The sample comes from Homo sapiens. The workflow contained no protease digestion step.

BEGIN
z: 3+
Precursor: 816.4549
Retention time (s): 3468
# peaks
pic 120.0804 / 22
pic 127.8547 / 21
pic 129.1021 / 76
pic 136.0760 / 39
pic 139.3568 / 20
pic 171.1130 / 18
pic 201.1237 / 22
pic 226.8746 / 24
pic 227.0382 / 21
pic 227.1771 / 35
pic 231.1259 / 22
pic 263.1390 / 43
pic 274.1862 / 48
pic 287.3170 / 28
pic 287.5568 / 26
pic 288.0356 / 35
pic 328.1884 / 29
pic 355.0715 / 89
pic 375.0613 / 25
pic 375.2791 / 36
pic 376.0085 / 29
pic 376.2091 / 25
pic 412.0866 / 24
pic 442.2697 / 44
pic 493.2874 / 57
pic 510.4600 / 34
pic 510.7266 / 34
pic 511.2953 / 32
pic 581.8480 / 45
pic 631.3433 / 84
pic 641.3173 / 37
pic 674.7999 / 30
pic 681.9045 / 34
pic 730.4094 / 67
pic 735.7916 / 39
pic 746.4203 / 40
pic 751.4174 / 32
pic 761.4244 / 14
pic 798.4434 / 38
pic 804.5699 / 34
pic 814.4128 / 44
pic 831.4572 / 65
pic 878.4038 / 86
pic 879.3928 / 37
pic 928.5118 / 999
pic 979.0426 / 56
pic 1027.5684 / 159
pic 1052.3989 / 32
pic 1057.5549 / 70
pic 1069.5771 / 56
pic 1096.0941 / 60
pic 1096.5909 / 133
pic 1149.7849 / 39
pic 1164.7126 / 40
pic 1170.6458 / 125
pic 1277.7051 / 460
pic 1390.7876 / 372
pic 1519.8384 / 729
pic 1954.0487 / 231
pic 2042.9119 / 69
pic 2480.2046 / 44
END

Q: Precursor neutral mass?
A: 2446.343 Da, obtained as 3 × (m/z − 1.00728).

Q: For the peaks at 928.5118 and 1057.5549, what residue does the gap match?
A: With a residue mass of 129.0426, glutamate (E) matches the gap of 129.0431.

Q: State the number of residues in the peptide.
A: The peptide has 22 residues.

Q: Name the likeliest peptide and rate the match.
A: AGKHVPRAVFVDLEPTVIDEVR [confident, 99%]

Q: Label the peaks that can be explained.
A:
y2: 274.1862
y5: 631.3433
y6: 730.4094
y7: 831.4572
y8: 928.5118
y9: 1057.5549
y10: 1170.6458
y18²⁺: 1027.5684
y19²⁺: 1096.0941
b5: 493.2874
b11²⁺: 581.8480
b12: 1277.7051
b13: 1390.7876
b14: 1519.8384
b3-H2O²⁺: 120.0804
b4-H2O: 376.2091
b14-H2O²⁺: 751.4174
internal AV: 171.1130
internal TV: 201.1237
internal VDL: 328.1884
y19²⁺ M+1: 1096.5909

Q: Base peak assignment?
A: m/z 928.5118, ion y8, the last 8 residues (PTVIDEVR), charge 1+.